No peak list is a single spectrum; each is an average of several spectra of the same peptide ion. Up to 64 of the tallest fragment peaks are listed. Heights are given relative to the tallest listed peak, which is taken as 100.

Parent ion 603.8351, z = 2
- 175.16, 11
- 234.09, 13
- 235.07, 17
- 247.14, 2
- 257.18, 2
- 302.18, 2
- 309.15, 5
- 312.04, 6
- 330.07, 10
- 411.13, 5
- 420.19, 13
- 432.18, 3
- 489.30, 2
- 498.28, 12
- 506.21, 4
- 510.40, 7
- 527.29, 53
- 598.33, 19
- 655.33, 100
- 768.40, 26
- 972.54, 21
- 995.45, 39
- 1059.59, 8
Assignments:
175.16	y1
527.29	y5
598.33	y6
655.33	y7
768.40	y8
972.54	y10
1059.59	y11
235.07	b2
510.40	y5-17
411.13	a4
Potential peptides: {"FSFGLGAPLAAR": "99%"}
Modified residues: none
Molecular formula: C57H87N15O14
Monoisotopic mass: 1205.6557 Da
Matched intensity: 70%
Residues the ladder does not order: F3-G4, P8-A11

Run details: The sample originates from Zea mays. The peptide ions were fragmented by HCD. Expect fragment mass errors of up to 0.5 m/z.